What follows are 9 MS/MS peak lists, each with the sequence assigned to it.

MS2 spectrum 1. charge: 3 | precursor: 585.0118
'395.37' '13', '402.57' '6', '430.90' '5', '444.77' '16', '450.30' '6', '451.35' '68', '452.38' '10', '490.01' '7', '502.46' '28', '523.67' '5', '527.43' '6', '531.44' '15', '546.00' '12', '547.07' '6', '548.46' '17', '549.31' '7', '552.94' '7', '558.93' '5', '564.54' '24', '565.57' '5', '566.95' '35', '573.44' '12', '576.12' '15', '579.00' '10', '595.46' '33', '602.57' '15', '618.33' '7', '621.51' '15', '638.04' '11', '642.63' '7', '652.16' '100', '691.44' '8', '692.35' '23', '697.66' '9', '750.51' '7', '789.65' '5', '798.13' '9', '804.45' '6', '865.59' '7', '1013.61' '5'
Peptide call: (tmtpro)-SHLFVDEGLK(tmtpro)
Est. probability: 99%
Mods: a TMTpro tag on the N-terminus and a TMTpro tag on K10 | Monoisotopic mass: 1752.0067 Da | Residues the ladder does not order: S1-F4
Annotation: 395.37 [b4 2+], 444.77 [b5 2+], 451.35 [y1], 452.38 [y1 isotope], 502.46 [b6 2+], 564.54 [y2], 565.57 [y2 isotope], 566.95 [b7 2+], 595.46 [b8 2+], 621.51 [y3], 652.16 [b9 2+], 750.51 [y4], 789.65 [b4], 865.59 [y5]

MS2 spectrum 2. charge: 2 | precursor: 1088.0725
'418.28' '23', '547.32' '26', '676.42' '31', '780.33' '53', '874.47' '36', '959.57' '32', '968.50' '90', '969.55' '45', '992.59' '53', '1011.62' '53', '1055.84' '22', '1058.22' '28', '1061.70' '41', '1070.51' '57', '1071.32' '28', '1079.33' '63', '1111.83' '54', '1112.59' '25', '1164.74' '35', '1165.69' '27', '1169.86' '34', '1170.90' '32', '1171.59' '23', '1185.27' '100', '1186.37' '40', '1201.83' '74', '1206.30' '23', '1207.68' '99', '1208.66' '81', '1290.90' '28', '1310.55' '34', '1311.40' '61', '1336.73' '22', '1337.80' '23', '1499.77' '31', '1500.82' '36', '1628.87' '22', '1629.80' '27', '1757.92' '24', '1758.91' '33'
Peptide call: (tmtpro)-IEEYEPVHSLEELQR
Est. probability: 99%
Mods: a TMTpro tag on the N-terminus | Monoisotopic mass: 2174.1180 Da | Residues the ladder does not order: P6-V7, S9-R15
Annotation: 418.28 [b1], 547.32 [b2], 676.42 [b3], 874.47 [y7], 968.50 [b5], 969.55 [b5 isotope], 1011.62 [y8], 1079.33 [p-H2O 2+], 1164.74 [b7], 1165.69 [b7 isotope], 1207.68 [y10], 1208.66 [y10 isotope], 1336.73 [y11], 1337.80 [y11 isotope], 1499.77 [y12], 1500.82 [y12 isotope], 1628.87 [y13], 1629.80 [y13 isotope], 1757.92 [y14]

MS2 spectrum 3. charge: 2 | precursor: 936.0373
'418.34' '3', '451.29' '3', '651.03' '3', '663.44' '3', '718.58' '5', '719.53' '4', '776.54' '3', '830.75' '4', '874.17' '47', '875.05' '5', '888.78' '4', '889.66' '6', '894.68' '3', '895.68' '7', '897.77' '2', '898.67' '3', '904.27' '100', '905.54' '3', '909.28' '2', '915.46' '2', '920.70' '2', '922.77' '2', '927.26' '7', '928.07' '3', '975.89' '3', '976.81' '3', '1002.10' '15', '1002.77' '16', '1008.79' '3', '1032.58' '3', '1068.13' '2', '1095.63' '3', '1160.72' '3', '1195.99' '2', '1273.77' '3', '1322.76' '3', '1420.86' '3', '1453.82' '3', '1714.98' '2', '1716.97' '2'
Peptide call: (tmtpro)-LMNIQQQLM(ox)K(tmtpro)
Est. probability: 99%
Mods: a TMTpro tag on the N-terminus, oxidation on M9 and a TMTpro tag on K10 | Monoisotopic mass: 1870.0666 Da | Residues the ladder does not order: none
Annotation: 418.34 [b1], 451.29 [y1], 663.44 [b3], 776.54 [b4], 927.26 [p-H2O 2+], 1032.58 [b6], 1095.63 [y6], 1160.72 [b7], 1273.77 [b8], 1322.76 [y8], 1420.86 [b9], 1453.82 [y9]

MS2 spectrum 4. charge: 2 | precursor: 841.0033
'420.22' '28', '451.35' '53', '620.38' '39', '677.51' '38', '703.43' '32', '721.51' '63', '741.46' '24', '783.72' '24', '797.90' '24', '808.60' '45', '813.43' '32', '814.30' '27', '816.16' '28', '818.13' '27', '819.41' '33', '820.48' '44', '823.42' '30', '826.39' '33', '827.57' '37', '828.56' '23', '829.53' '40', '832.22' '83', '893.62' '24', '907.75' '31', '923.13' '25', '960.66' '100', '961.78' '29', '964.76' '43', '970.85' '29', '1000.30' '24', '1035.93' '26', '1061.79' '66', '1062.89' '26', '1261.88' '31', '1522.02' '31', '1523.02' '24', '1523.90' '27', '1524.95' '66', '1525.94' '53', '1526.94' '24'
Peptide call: (tmtpro)-DTVTPGELLK(tmtpro)
Est. probability: 99%
Mods: a TMTpro tag on the N-terminus and a TMTpro tag on K10 | Monoisotopic mass: 1679.9955 Da | Residues the ladder does not order: T2-V3, P5-E7
Annotation: 420.22 [b1], 451.35 [y1], 620.38 [b3], 677.51 [y3], 703.43 [b4-H2O], 721.51 [b4], 832.22 [p-H2O 2+], 960.66 [y6], 961.78 [y6 isotope], 1061.79 [y7], 1062.89 [y7 isotope], 1261.88 [y9]

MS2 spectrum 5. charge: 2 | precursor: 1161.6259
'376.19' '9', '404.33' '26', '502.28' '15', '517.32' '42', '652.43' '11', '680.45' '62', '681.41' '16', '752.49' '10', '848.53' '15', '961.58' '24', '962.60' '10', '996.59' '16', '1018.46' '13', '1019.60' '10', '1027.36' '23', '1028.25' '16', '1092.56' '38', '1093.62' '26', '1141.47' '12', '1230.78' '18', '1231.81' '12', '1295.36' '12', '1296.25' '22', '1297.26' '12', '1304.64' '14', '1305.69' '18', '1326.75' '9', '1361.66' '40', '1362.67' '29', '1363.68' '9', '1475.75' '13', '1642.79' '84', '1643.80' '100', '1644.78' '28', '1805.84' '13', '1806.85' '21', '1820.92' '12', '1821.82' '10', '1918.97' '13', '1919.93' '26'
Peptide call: (tmtpro)-VLYPALGPDGSALFDMVPR
Est. probability: 90%
Mods: a TMTpro tag on the N-terminus | Monoisotopic mass: 2321.2414 Da | Residues the ladder does not order: P4-A5, P8-D9, G10-D15, M16-R19
Annotation: 376.19 [a1], 404.33 [b1], 502.28 [y4], 517.32 [b2], 652.43 [a3], 680.45 [b3], 681.41 [b3 isotope], 848.53 [b5], 961.58 [b6], 962.60 [b6 isotope], 1018.46 [y9-NH3 or b7], 1092.56 [y10], 1093.62 [y10 isotope], 1230.78 [b9], 1231.81 [b9 isotope], 1304.64 [y12], 1361.66 [y13], 1362.67 [y13 isotope], 1642.79 [y16], 1643.80 [y16 isotope], 1805.84 [y17], 1820.92 [b15], 1821.82 [b15 isotope], 1918.97 [y18]

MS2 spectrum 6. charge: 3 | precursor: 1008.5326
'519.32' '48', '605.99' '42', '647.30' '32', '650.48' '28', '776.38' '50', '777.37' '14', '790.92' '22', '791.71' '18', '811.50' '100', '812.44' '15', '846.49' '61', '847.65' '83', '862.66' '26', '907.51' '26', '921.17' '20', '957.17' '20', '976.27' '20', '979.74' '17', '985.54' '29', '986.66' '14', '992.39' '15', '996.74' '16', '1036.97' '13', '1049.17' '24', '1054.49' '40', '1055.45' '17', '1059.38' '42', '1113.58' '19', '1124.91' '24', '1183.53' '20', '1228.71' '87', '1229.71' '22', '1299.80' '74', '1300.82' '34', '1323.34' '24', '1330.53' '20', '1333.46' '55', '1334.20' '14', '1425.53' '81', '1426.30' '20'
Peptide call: (tmtpro)-IVEEAPATIAPLAIFEFMEQC(cam)AIR
Est. probability: 90%
Mods: a TMTpro tag on the N-terminus and carbamidomethylation on C21 | Monoisotopic mass: 3022.5832 Da | Residues the ladder does not order: I1-A5, P6-I9, P11-A13, A22-I23
Annotation: 519.32 [y4], 647.30 [y5], 650.48 [b10 2+], 776.38 [y6], 777.37 [y6 isotope], 790.92 [b13 2+], 846.49 [b5], 847.65 [b14 2+], 907.51 [y7], 921.17 [b15 2+], 985.54 [b16 2+], 1054.49 [y8], 1055.45 [y8 isotope], 1059.38 [b17 2+], 1124.91 [b18 2+ or y20 2+], 1183.53 [y9], 1228.71 [b9], 1229.71 [b9 isotope], 1299.80 [b10], 1300.82 [b10 isotope], 1330.53 [y10], 1333.46 [b21 2+], 1425.53 [b23 2+]

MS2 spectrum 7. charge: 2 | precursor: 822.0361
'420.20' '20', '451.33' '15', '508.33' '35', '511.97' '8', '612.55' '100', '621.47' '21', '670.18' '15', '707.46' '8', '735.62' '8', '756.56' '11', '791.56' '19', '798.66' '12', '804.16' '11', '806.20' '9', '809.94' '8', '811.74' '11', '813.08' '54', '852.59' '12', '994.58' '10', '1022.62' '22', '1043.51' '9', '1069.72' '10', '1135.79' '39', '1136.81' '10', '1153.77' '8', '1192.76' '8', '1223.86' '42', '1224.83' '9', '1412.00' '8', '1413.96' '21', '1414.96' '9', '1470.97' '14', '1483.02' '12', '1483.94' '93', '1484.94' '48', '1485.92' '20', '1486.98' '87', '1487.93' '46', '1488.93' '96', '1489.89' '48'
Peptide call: (tmtpro)-DK(tmtpro)GLLGK(tmtpro)
Est. probability: 95%
Mods: a TMTpro tag on the N-terminus, a TMTpro tag on K2 and a TMTpro tag on K7 | Monoisotopic mass: 1642.0599 Da | Residues the ladder does not order: G3-L4
Annotation: 420.20 [b1], 451.33 [y1], 508.33 [y2], 511.97 [b4 2+], 612.55 [y6 2+], 621.47 [y3], 791.56 [y5], 813.08 [p-H2O 2+], 852.59 [b2], 1022.62 [b4], 1135.79 [b5], 1136.81 [b5 isotope], 1192.76 [b6], 1223.86 [y6], 1224.83 [y6 isotope]

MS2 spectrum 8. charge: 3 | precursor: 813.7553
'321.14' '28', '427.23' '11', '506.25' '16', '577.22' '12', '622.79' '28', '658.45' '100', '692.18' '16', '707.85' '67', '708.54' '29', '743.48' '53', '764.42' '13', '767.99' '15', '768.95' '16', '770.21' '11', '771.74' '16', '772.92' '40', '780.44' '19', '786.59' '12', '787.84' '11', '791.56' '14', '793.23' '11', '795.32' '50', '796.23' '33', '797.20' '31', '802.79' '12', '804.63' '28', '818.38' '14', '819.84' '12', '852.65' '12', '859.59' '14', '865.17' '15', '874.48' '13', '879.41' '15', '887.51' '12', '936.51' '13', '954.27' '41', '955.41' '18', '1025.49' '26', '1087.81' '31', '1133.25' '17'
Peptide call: (tmtpro)-ILLDQVEEAVADFDEC(cam)IR
Est. probability: 90%
Mods: a TMTpro tag on the N-terminus and carbamidomethylation on C16 | Monoisotopic mass: 2438.2324 Da | Residues the ladder does not order: I1-Q5, V6-A9, D12-F13, E15-I17
Annotation: 577.22 [y4], 658.45 [b9 2+], 692.18 [y5], 707.85 [b10 2+], 743.48 [b11 2+], 767.99 [y13-H2O 2+], 874.48 [b13 2+], 887.51 [b5], 954.27 [y7], 955.41 [y7 isotope], 1025.49 [y8], 1133.25 [b17 2+]

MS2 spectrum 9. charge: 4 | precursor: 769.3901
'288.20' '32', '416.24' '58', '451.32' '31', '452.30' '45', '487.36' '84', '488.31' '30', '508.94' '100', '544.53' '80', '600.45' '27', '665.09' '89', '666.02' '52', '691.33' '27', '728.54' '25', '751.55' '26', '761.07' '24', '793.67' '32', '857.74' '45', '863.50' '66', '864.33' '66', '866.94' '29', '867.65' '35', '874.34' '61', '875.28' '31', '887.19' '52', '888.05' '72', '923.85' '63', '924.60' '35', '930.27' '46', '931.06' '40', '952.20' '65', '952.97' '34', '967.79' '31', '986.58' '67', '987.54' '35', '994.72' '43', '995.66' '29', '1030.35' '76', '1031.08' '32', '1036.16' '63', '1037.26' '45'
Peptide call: (tmtpro)-YC(cam)M(ox)QLAQIQEM(ox)IGSVEEQLAQLR
Est. probability: 99%
Mods: a TMTpro tag on the N-terminus, carbamidomethylation on C2, oxidation on M3 and oxidation on M11 | Monoisotopic mass: 3073.5207 Da | Residues the ladder does not order: Y1-L5, Q7-I8, Q9-M11, S14-V15, L22-R23
Annotation: 288.20 [y2], 416.24 [y3], 487.36 [y4], 488.31 [y4 isotope], 600.45 [y5], 728.54 [y6], 857.74 [y7], 866.94 [b11 2+], 874.34 [y15 2+], 923.85 [b12 2+], 952.20 [b13 2+], 986.58 [y8], 987.54 [y8 isotope], 994.72 [y17 2+], 1030.35 [y18 2+]

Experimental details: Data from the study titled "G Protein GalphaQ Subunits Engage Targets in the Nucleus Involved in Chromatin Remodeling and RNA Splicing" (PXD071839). Taxonomy: Homo sapiens. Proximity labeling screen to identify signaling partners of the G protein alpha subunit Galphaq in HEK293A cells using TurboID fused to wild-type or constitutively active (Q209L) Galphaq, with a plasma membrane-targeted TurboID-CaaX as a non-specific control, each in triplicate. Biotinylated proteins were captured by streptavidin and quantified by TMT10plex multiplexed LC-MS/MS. Conditions of this sample: strain: HEK293A; material: cells; extract: streptavidin pulldown of biotinylated proteins; multiplexed conditions: Galphaq(Q209L)-TurboID, Galphaq(wild type)-TurboID, TurboID-CaaX control. Proteins were proteolysed with trypsin. Fragmentation: CID; instrument: Orbitrap Fusion. MS2 resolution: low (0.5 m/z tolerance).